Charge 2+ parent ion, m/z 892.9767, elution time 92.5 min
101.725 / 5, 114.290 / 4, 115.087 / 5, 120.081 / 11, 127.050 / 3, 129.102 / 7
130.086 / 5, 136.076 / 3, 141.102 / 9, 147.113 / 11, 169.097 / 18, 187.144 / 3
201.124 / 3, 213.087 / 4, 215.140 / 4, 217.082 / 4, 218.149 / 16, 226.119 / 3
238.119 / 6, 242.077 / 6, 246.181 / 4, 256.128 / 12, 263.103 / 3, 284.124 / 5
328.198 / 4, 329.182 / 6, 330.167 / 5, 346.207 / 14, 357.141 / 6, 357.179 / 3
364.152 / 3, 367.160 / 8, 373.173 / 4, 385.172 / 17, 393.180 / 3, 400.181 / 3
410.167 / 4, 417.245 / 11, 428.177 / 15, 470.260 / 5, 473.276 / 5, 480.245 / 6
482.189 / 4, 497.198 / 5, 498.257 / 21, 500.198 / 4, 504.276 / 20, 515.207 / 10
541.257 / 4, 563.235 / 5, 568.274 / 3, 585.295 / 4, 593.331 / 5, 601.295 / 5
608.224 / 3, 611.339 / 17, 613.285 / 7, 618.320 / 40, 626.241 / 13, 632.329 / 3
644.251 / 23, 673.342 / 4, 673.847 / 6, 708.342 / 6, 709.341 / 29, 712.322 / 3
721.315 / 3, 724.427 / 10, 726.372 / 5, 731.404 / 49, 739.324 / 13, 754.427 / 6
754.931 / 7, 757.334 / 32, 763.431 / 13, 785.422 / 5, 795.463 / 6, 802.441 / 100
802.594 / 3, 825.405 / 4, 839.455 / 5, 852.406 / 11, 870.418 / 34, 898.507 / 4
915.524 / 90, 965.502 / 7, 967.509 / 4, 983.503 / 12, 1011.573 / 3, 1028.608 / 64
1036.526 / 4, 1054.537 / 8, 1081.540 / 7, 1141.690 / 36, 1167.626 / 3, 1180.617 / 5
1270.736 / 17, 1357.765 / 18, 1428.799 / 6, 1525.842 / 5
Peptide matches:
- GSDPASELLLALNSAQAK 0.99
Elemental formula: C76H129N21O28
Cleavages seen: 15 of 17
From protein: Dolichyl-diphosphooligosaccharide--protein glycosyltransferase subunit 1 (AXG93_4476s1080, A0A176W6K3)
Position in protein: 58-75
Order not fixed by the main ion series: G1-D3
Ion assignments: 127.050: b2-18; 129.102: y1-18; 130.086: y1-17; 141.102: int PA-28; 147.113: y1; 169.097: int PA; 201.124: y2-17; 213.087: int DP; 217.082: int SE; 218.149: y2; 238.119: int PAS-18; 242.077: b3-18; 256.128: int PAS; 284.124: int DPA; 328.198: y3-18; 329.182: y3-17; 330.167: int SEL; 346.207: y3; 357.141: b4; 385.172: int PASE; 400.181: a5; 410.167: b5-18; 417.245: y4; 428.177: b5; 497.198: b6-18; 498.257: int PASEL; 504.276: y5; 515.207: b6; 601.295: y6-17; 611.339: int PASELL; 618.320: y6; 626.241: b7-18; 644.251: b7; 731.404: y7; 739.324: b8-18; 754.427: y15-18(2+); 754.931: y15-18(2+) isotope; 757.334: b8; 763.431: y15(2+); 802.441: y8; 852.406: b9-18; 870.418: b9; 915.524: y9; 983.503: b10; 1011.573: y10-17; 1028.608: y10; 1036.526: b11-18; 1054.537: b11; 1141.690: y11; 1167.626: b12; 1270.736: y12; 1357.765: y13; 1428.799: y14; 1525.842: y15

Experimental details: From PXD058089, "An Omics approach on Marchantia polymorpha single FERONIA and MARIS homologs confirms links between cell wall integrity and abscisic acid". Origin (species): Marchantia polymorpha. Conditions of this sample: run type: fraction series; material: thallus with rhizoids; pooled conditions: Tak-1, Tak-2, Mpfer-1, Mpmri-1; extract: strong cation exchange fractionation; fraction: SCX fraction 5. Peptides were generated by digestion with trypsin. Acquisition details: instrument Q Exactive Plus, fragmentation HCD.